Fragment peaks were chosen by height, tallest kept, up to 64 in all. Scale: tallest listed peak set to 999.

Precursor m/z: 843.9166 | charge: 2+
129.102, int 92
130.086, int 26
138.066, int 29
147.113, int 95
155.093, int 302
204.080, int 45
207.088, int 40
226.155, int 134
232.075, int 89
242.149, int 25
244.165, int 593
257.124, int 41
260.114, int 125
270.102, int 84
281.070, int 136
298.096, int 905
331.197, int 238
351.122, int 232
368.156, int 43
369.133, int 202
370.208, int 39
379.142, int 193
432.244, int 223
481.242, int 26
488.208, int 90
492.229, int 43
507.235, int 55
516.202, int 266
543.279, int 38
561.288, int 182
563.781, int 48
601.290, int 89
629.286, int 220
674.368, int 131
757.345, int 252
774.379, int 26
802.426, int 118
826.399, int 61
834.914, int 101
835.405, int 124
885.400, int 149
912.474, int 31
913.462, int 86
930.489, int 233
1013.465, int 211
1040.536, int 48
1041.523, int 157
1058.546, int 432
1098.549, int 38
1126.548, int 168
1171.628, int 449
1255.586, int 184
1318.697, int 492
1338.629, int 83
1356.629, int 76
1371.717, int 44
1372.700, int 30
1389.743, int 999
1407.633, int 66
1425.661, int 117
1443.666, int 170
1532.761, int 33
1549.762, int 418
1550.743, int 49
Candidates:
1) HC(cam)AFLQQQLETSPK (confidence 99%)
Modifications: carbamidomethylation on C2
Calculated monoisotopic mass: 1685.8195 Da
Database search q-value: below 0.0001
Source protein: Glutathione S-transferase (SMACR_02072, A0A8S8ZVH0)
Species: Sordaria macrospora
Interpreted peaks: 129.102 y1-H2O, 130.086 y1-NH3, 147.113 y1, 204.080 int(C(cam)A-CO), 226.155 y2-H2O, 232.075 int(C(cam)A), 242.149 int(LQ), 244.165 y2, 257.124 int(QQ), 270.102 a2, 298.096 b2, 331.197 y3, 351.122 b3-H2O, 369.133 b3, 370.208 int(LQQ), 379.142 int(C(cam)AF), 432.244 y4, 488.208 a4, 492.229 int(C(cam)AFL), 507.235 b8 2+, 516.202 b4, 543.279 y5-H2O, 561.288 y5, 563.781 b9 2+, 601.290 a5, 629.286 b5, 674.368 y6, 757.345 b6, 802.426 y7, 834.914 p-H2O 2+, 835.405 p-NH3 2+, 885.400 b7, 912.474 y8-H2O, 913.462 y8-NH3, 930.489 y8, 1013.465 b8, 1040.536 y9-H2O, 1041.523 y9-NH3, 1058.546 y9, 1098.549 a9, 1126.548 b9, 1171.628 y10, 1255.586 b10, 1318.697 y11, 1338.629 b11-H2O, 1356.629 b11, 1371.717 y12-H2O, 1372.700 y12-NH3, 1389.743 y12, 1425.661 b12-H2O, 1443.666 b12, 1549.762 y13

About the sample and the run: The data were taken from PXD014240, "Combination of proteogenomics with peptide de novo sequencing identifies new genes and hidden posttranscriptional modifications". Species of origin: Sordaria macrospora. The sample: strain: R19027 (wild type); genotype: wild type; genome: PRJNA391581; material: mycelium; time: 7 days; medium: BMM liquid medium; method: trypsin digestion, pH 8. Protein cleavage by trypsin.